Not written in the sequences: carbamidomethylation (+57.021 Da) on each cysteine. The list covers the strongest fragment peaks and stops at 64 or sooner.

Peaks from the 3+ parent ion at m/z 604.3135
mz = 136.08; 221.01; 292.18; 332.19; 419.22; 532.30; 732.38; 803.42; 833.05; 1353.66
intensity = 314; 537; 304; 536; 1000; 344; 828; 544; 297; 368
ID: YGVLM(ox)VSELAEALSGQK
Conf.: 0.90
Molecular formula: C79H131N19O27S
Monoisotopic mass: 1809.9183 Da
Bonds covered: 4 of 16
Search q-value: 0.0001
Residues the ladder does not order: Y1-L9, E11-L13, G15-K17
Interpreted peaks: imm. Y 136.08, y3 332.19, y4 419.22, y7 732.38, y8 803.42

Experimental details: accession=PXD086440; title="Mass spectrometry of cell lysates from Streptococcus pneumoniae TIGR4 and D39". Species listed for the study: Streptococcus pneumoniae TIGR4 and Streptococcus pneumoniae D39. Recorded for this sample: strain: TIGR4; genotype: wild type; material: cell lysate; extract: size-exclusion fractions 4-5, >10 kDa, SDS-PAGE band. Digest: trypsin. MS/MS acquired on Q Exactive HF.